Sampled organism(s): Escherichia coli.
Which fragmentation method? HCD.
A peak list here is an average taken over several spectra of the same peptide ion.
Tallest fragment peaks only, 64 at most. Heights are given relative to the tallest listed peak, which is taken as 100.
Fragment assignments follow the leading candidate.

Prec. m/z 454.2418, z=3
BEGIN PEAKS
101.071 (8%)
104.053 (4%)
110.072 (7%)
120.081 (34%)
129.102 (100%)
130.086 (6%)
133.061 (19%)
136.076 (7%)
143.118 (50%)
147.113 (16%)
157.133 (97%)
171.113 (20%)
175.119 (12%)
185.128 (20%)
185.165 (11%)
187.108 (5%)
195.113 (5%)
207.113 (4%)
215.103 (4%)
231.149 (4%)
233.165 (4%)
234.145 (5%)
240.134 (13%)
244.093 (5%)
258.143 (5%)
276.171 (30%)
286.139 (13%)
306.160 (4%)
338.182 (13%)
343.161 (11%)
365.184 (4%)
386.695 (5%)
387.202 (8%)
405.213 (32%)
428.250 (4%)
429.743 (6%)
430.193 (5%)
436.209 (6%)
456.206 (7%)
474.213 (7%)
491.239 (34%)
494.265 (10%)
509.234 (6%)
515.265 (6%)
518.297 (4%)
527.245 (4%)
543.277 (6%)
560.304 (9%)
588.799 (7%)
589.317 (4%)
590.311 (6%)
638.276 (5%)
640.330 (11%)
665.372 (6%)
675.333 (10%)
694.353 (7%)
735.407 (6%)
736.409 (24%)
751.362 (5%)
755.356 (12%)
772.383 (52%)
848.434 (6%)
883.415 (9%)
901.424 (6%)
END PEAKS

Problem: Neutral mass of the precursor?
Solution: That works out to 1359.704 Da: (m/z − 1.00728) × 3.

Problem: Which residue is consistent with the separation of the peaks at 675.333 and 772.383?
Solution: The spacing of 97.050 matches proline (P), whose residue mass is 97.053.

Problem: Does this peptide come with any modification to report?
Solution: Yes, the following: deamidation on N7.

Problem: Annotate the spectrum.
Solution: 133.06 = y1+; 560.30 = y5+; 675.33 = y6+; 772.38 = y7+; 386.70 = y7++; 901.42 = y8+; 515.27 = y9++; 588.80 = y10++; 185.13 = b2+; 428.25 = y4-NH3+; 543.28 = y5-NH3+; 755.36 = y7-NH3+; 883.42 = y8-H2O+; 157.13 = a2+; 387.20 = int FKE-H2O; 405.21 = int FKE; 430.19 = int N(deam)DKA; 456.21 = int PN(deam)DK; 518.30 = int LFKE; 527.25 = int PN(deam)DKA; 640.33 = int PN(deam)DKAL; 120.08 = imm(F)

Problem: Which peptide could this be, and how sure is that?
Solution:
1. ALFKEPN(deam)DKALN (confidence 0.98)

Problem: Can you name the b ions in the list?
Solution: b2.

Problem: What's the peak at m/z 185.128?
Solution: The annotation at m/z 185.128 is b2+, which stands for the first 2 residues (AL), charge 1+.